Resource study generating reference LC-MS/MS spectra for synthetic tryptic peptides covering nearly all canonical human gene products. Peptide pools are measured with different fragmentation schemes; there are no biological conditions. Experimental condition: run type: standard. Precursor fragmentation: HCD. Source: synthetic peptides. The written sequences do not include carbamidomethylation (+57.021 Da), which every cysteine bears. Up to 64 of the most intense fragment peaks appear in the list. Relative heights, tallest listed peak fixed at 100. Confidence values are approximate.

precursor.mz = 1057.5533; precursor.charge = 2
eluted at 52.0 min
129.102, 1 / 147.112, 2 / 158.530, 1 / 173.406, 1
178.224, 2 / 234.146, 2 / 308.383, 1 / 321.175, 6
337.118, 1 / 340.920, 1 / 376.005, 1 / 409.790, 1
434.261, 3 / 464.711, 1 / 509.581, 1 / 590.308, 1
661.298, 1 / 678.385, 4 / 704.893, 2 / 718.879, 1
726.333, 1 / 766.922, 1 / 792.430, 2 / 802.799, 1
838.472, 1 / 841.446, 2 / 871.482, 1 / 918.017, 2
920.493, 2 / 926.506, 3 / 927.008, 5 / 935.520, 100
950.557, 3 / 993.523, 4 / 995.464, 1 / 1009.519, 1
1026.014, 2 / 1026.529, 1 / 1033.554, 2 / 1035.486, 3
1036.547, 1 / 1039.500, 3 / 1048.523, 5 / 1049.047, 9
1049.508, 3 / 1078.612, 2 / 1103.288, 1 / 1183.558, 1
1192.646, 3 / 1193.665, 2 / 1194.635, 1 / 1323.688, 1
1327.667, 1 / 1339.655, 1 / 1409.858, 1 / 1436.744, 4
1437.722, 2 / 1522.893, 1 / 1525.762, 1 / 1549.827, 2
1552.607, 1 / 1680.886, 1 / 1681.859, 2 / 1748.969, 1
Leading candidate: EDPRIGNLWIQNPFLSSK
Conf.: 99%
Alternative assignments: none
Chemical formula: C96H148N26O28 | Theoretical neutral mass: 2113.0956 Da | Precursor error: -1.7 ppm | Intensity explained: 65% | Cleavages seen: 9 of 17 | Order not fixed by the main ion series: E1-D2, P3-W9, P13-F14
Fragment assignments: 129.102 = y(1)-18, 147.112 = y(1), 234.146 = y(2), 321.175 = y(3), 434.261 = y(4), 678.385 = y(6), 718.879 = b(12)^2, 792.430 = y(7), 920.493 = y(8), 926.506 = y(16)-18^2, 927.008 = y(16)-17^2, 935.520 = y(16)^2, 1033.554 = y(9), 1049.047 = precursor-17^2, 1194.635 = b(10), 1436.744 = b(12), 1680.886 = b(14)